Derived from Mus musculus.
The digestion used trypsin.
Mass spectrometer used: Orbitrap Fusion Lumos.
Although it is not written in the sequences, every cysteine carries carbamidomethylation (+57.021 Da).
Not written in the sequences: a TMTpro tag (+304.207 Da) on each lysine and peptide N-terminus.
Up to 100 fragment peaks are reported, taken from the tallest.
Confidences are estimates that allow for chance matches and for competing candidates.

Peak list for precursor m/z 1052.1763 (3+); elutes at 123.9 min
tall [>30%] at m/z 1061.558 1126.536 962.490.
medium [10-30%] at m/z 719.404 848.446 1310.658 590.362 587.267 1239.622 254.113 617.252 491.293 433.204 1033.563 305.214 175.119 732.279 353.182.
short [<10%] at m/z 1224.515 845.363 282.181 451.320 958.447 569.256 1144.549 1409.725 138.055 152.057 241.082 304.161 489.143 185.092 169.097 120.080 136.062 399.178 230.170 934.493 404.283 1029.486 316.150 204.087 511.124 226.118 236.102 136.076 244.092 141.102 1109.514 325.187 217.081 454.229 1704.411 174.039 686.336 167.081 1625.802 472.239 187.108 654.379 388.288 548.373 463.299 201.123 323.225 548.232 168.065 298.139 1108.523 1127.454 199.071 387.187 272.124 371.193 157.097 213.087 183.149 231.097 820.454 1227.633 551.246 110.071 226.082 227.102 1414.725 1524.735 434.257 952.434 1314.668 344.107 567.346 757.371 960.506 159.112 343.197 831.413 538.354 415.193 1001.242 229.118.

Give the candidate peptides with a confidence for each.
WVEENVPSSVTDVALPALLDS[Phospho]DEER (99%)

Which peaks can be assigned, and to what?
| m/z | ion |
|---|---|
| 141.102 | PA-CO internal |
| 157.097 | PS-CO internal |
| 159.112 | SV-CO internal |
| 167.081 | PS-H2O internal |
| 169.097 | PA internal |
| 175.119 | y1 |
| 185.092 | PS internal |
| 187.108 | SV internal |
| 199.071 | TD-H2O internal |
| 201.123 | VT internal |
| 217.081 | TD internal |
| 226.082 | EN-H2O internal |
| 229.118 | VE internal |
| 244.092 | EN internal |
| 254.113 | PSS-H2O internal |
| 272.124 | PSS internal |
| 282.181 | ALP internal |
| 298.139 | VTD-H2O internal |
| 304.161 | y2 |
| 305.214 | intact tag |
| 316.150 | VTD internal |
| 371.193 | VPSS internal |
| 387.187 | TDVA internal |
| 415.193 | y3-H2O |
| 433.204 | y3 |
| 463.299 | a1 |
| 472.239 | PSSVT internal |
| 491.293 | b1 |
| 548.232 | y4 |
| 587.267 | PSSVTD internal |
| 590.362 | b2 |
| 617.252 | y5-H3PO4 |
| 719.404 | b3 |
| 732.279 | y6-H3PO4 |
| 820.454 | a4 |
| 845.363 | y7-H3PO4 |
| 848.446 | b4 |
| 934.493 | a5 |
| 958.447 | y8-H3PO4 |
| 962.490 | b5 |
| 1029.486 | y9-H3PO4 |
| 1033.563 | a6 |
| 1061.558 | b6 |
| 1126.536 | y10-H3PO4 |
| 1127.454 | y9 |
| 1224.515 | y10 |
| 1227.633 | b8-H2O |
| 1239.622 | y11-H3PO4 |
| 1310.658 | y12-H3PO4 |
| 1314.668 | b9-H2O |
| 1409.725 | y13-H3PO4 |
| 1414.725 | b10-NH3 |
| 1625.802 | y15-H3PO4 |

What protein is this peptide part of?
Transmembrane protein 87A (Tmem87a, Q8BXN9), residues 520 to 544.

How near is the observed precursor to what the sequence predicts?
The calculated m/z is 1052.1766, so the error is -0.3 ppm.

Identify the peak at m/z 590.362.
The m/z 590.362 peak is b2, meaning the first 2 residues (WV), charge 1+.